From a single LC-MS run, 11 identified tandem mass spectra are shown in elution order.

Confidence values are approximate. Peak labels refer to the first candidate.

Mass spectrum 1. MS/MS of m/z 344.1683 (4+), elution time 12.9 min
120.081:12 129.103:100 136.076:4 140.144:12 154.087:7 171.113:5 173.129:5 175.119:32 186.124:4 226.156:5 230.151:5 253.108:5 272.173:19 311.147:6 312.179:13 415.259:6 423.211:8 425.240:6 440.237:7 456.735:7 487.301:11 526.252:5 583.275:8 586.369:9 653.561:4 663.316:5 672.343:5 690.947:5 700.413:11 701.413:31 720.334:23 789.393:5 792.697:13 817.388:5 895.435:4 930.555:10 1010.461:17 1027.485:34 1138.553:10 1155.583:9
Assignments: 175.119 (y1 +R); 312.179 (y2 +H); 440.237 (y3 +Q); 456.735 (y7++); 1027.485 (y8 +D); 1155.583 (y9 +K); 423.211 (y3-NH3); 895.435 (y7-NH3); 1010.461 (y8-NH3); 1138.553 (y9-NH3)
Top hit: MSKDRANMQHR (0.99)
Explained intensity: 29%
Bonds covered: 6 of 10
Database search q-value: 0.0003
Protein's organism: Homo sapiens
Stretches of unproven order: M1-S2, R5-M8

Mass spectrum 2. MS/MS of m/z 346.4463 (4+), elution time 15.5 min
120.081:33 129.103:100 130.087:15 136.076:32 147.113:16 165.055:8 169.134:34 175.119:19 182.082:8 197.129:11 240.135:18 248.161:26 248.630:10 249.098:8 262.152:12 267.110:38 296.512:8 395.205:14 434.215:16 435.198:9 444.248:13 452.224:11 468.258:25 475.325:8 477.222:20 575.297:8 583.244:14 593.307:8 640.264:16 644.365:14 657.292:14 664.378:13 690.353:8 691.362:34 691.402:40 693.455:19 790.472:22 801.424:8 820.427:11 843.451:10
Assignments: 147.113 (y1 +K); 248.161 (y2 +T); 475.325 (y4 +KV); 691.402 (y6 +SE); 790.472 (y7 +V); 296.512 (y8+++ +P); 267.110 (b2 +HE); 395.205 (b3 +K); 248.630 (b4++ +T); 593.307 (b5 +P); 129.103 (y1-H2O); 130.087 (y1-NH3); 249.098 (b2-H2O); 575.297 (b5-H2O); 444.248 (internal-VSEK)
Top hit: HEKTPVSEKVTK (0.99)
Explained intensity: 45%
Bonds covered: 8 of 11
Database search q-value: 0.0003
Protein's organism: Bos taurus
Stretches of unproven order: H1-E2, S7-E8, K9-V10

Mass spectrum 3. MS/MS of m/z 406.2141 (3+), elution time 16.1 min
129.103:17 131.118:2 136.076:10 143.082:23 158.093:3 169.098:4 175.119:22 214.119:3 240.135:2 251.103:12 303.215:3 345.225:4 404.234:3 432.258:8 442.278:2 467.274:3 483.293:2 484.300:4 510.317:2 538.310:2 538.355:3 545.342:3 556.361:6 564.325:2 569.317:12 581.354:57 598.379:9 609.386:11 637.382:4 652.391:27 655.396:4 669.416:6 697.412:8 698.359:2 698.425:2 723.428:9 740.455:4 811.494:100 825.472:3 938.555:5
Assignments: 175.119 (y1 +R); 303.215 (y2 +K); 432.258 (y3 +E); 545.342 (y4 +L); 598.379 (y5-H2O); 158.093 (a2)
Top hit: NAKGDDALEKR (0.90)
Explained intensity: 12%
Bonds covered: 4 of 10
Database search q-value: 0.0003
Protein's organism: Homo sapiens
Stretches of unproven order: N1-A7
Probable second peptide in the scan: DYLQKHKER (3+), giving 569.317 (y4); 697.412 (y5); 825.472 (y6); 938.555 (y7)

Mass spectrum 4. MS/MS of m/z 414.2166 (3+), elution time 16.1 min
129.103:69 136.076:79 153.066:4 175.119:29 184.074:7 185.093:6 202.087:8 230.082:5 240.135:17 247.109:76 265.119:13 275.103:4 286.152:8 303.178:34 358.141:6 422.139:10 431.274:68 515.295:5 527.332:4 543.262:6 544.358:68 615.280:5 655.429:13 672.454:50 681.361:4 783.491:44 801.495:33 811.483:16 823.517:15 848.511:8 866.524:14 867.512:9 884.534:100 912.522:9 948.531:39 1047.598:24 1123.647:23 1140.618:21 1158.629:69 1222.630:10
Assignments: 175.119 (y1 +R); 303.178 (y2 +Q); 431.274 (y3 +K); 544.358 (y4 +I); 672.454 (y5 +K); 801.495 (y6 +E); 948.531 (y7 +M(ox)); 286.152 (y2-NH3); 527.332 (y4-NH3); 655.429 (y5-NH3); 783.491 (y6-H2O); 884.534 (y7-CH4SO); 1047.598 (y8-CH4SO); 275.103 (b2-H2O); 422.139 (b3-H2O); 265.119 (a2); 136.076 (Imm-Y)
Top hit: EYM(ox)EKIKQR (0.99)
Explained intensity: 60%
Bonds covered: 7 of 8
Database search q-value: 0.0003
Protein's organism: Homo sapiens
Stretches of unproven order: E1-Y2

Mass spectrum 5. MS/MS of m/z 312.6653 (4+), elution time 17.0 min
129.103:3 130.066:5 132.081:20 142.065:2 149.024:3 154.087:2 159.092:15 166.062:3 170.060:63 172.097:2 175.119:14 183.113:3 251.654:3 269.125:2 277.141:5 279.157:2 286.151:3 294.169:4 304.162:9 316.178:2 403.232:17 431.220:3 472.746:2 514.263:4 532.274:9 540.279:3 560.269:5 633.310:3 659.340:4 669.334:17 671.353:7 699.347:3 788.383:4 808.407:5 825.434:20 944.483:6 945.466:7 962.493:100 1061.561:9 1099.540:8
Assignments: 175.119 (y1 +R); 304.162 (y2 +E); 403.232 (y3 +V); 532.274 (y4 +E); 669.334 (y5 +H); 825.434 (y6 +R); 962.493 (y7 +H); 1061.561 (y8 +V); 944.483 (b7); 472.746 (b7++); 286.151 (y2-H2O); 514.263 (y4-H2O); 808.407 (y6-NH3); 945.466 (y7-NH3); 699.347 (b5-NH3); 294.169 (internal-HR); 560.269 (internal-HRHE); 159.092 (Imm-W)
Top hit: WVHRHEVER (0.99)
Explained intensity: 62%
Bonds covered: 8 of 8
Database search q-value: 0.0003
Protein's organism: Homo sapiens
Stretches of unproven order: none

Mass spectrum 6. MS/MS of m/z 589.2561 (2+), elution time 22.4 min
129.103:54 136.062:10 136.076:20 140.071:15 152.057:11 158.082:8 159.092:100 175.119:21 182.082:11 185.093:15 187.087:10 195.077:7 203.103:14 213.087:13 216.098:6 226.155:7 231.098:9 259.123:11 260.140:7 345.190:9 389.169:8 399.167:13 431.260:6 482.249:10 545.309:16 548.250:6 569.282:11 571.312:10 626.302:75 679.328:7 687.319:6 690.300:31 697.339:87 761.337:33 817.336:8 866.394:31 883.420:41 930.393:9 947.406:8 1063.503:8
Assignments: 175.119 (y1 +R); 690.300 (y6); 761.337 (y7 +A); 231.098 (b2 +ET); 345.190 (y3-CH4SO); 482.249 (y4-CH4SO); 569.282 (y5-CH4SO); 626.302 (y6-CH4SO); 697.339 (y7-CH4SO); 883.420 (y8-CH4SO); 930.393 (y8-NH3); 213.087 (b2-H2O); 399.167 (b3-H2O); 203.103 (a2); 216.098 (internal-AGS); 159.092 (Imm-W)
Top hit: ETWAGSHSM(ox)R (0.90)
Explained intensity: 62%
Bonds covered: 4 of 9
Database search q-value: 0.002
Stretches of unproven order: E1-T2, G5-M9

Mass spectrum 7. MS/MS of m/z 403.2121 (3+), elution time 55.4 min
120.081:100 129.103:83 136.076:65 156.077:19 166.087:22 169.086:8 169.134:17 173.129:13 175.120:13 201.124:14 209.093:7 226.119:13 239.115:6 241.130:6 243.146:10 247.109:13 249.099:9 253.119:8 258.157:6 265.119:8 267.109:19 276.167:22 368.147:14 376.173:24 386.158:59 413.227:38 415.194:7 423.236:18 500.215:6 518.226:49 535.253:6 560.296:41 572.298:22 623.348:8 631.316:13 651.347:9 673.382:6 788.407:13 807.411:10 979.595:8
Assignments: 166.087 (y1 +F); 253.119 (y2 +S); 267.109 (b2 +HE); 249.099 (b2-H2O); 386.158 (b3-H2O); 239.115 (a2); 376.173 (a3); 120.081 (Imm-F)
Top hit: HEHPVNKISF (0.90)
Explained intensity: 30%
Bonds covered: 3 of 9
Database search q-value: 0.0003
Protein's organism: Homo sapiens
Stretches of unproven order: H1-E2, H3-I8

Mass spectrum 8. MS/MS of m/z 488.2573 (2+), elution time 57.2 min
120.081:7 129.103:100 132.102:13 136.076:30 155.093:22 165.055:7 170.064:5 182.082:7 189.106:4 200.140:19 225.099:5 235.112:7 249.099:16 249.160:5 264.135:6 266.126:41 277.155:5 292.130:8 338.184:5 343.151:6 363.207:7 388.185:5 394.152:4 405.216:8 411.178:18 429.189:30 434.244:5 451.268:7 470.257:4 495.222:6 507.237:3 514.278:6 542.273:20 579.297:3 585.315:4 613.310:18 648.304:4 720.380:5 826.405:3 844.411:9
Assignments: 132.102 (y1 +L); 235.112 (y2 +C); 363.207 (y3 +K); 434.244 (y4 +A); 266.126 (b2 +HQ); 429.189 (b3 +Y); 542.273 (b4 +I); 613.310 (b5 +A); 844.411 (b7 +KC); 249.099 (b2-NH3); 411.178 (b3-H2O); 826.405 (b7-H2O); 514.278 (a4); 585.315 (a5); 200.140 (internal-AK); 249.160 (internal-YI-CO); 264.135 (internal-QY-CO); 277.155 (internal-YI); 292.130 (internal-QY); 405.216 (internal-QYI); 136.076 (Imm-Y)
Top hit: HQYIAKCL (0.99)
Explained intensity: 57%
Bonds covered: 6 of 7
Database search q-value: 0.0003
Protein's organism: Homo sapiens
Stretches of unproven order: H1-Q2

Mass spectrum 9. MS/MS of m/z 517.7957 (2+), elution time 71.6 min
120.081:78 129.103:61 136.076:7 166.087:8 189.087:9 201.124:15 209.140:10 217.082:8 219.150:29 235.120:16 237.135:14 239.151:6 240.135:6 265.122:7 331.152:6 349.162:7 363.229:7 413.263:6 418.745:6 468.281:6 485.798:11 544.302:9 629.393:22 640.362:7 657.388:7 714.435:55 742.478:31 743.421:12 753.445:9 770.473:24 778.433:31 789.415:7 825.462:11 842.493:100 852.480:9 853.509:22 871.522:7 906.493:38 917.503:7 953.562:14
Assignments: 265.122 (y2 +M(ox)V); 778.433 (y6); 906.493 (y7 +Q); 544.302 (b4); 657.388 (b5 +I); 770.473 (b6 +L); 917.503 (b7 +M(ox)); 201.124 (y2-CH4SO); 714.435 (y6-CH4SO); 842.493 (y7-CH4SO); 239.151 (b2-H2O); 240.135 (b2-NH3); 640.362 (b5-NH3); 753.445 (b6-NH3); 853.509 (b7-CH4SO); 629.393 (a5); 742.478 (a6); 485.798 (precursor-CH4SO++)
Top hit: KQMRILM(ox)V (0.99)
Explained intensity: 55%
Bonds covered: 6 of 7
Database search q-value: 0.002
Stretches of unproven order: M3-R4

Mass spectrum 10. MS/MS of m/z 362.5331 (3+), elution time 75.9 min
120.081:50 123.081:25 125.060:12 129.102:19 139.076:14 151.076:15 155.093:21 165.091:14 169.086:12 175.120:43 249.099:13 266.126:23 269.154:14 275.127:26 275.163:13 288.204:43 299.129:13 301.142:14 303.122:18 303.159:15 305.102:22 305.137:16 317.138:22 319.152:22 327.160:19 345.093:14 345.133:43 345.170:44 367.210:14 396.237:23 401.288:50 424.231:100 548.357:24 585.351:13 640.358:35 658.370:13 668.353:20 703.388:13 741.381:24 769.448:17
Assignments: 266.126 (b2 +HQ); 169.086 (b3++ +A); 741.381 (b6 +TFR); 249.099 (b2-NH3); 319.152 (b3-H2O); 120.081 (Imm-F)
Top hit: HQATFRLNV (0.90)
Explained intensity: 15%
Bonds covered: 3 of 8
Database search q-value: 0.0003
Protein's organism: Homo sapiens
Stretches of unproven order: H1-Q2, T4-R6, L7-V9

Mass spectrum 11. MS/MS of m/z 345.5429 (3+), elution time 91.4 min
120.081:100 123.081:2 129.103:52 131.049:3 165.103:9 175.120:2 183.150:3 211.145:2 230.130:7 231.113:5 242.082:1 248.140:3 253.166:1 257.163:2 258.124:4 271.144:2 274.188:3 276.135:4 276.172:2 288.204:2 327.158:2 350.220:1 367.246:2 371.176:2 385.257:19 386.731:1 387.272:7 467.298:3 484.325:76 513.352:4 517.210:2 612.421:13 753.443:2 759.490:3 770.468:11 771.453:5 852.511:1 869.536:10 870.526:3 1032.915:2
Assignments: 274.188 (y2 +RV); 387.272 (y3 +I); 484.325 (y4 +P); 612.421 (y5 +K); 759.490 (y6 +F); 276.135 (b2 +FQ); 257.163 (y2-NH3); 467.298 (y4-NH3); 870.526 (y7-NH3); 258.124 (b2-H2O); 248.140 (a2); 183.150 (internal-PI-CO); 211.145 (internal-PI); 276.172 (internal-FK); 367.246 (internal-PIR); 120.081 (Imm-F)
Top hit: FQFKPIRV (0.99)
Explained intensity: 61%
Bonds covered: 5 of 7
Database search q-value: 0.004
Protein's organism: Homo sapiens
Stretches of unproven order: F1-Q2, R7-V8

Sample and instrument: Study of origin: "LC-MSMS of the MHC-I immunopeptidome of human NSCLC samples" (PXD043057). The sample was taken from Homo sapiens. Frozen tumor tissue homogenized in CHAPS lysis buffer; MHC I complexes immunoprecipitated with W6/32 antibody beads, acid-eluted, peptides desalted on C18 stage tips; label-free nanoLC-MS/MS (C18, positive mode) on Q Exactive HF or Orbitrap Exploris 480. Conditions of this sample: material: lung tumor tissue; clinical group: non-small cell lung carcinoma; extract: MHC class I immunoprecipitation (W6/32), eluted peptides. Prep note: protease digestion skipped.